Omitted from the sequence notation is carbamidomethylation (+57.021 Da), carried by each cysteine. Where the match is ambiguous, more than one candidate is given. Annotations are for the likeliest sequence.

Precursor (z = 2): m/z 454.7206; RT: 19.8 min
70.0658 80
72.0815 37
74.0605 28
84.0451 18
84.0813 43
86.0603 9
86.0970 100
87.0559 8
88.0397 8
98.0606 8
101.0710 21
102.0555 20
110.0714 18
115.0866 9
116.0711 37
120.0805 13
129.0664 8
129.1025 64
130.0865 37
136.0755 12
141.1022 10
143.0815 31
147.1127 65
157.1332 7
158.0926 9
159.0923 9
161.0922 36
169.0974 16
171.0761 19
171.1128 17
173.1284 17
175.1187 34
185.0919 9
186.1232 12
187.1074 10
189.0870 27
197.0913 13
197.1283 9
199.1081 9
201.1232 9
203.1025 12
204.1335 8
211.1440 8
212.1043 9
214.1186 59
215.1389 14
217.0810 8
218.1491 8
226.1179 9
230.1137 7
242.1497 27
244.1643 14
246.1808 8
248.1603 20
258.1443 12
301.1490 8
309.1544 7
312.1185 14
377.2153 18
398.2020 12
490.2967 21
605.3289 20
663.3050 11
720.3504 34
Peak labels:
175.1187 → y1 +R
377.2153 → y3 +TT
490.2967 → y4 +L
605.3289 → y5 +D
720.3504 → y6 +D
189.0870 → b2 +ST
158.0926 → y1-NH3
171.0761 → b2-H2O
161.0922 → a2
74.0605 → imm T
86.0970 → imm L/I
88.0397 → imm D
Best match: STDDLTTR (prob. 0.99)
Modified residues: none; Molecular formula: C35H61N11O17; Monoisotopic mass: 907.4247 Da; Intensity explained: 27%; Bond coverage: 5 of 7; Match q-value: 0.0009; Source protein: Apical junction molecule ajm-1 (ajm-1, A0A1C3NSL9); Position in protein: 1039-1046; Species: Caenorhabditis elegans; Neutral mass: 907.427 Da

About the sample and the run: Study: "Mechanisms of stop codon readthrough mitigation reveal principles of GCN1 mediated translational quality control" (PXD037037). Species listed for the study: Caenorhabditis elegans and Homo sapiens. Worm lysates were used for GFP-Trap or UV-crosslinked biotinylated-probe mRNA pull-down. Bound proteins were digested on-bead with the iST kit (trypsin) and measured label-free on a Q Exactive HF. The digesting enzyme was trypsin. Recorded with HCD fragmentation (instrument: Q Exactive HF).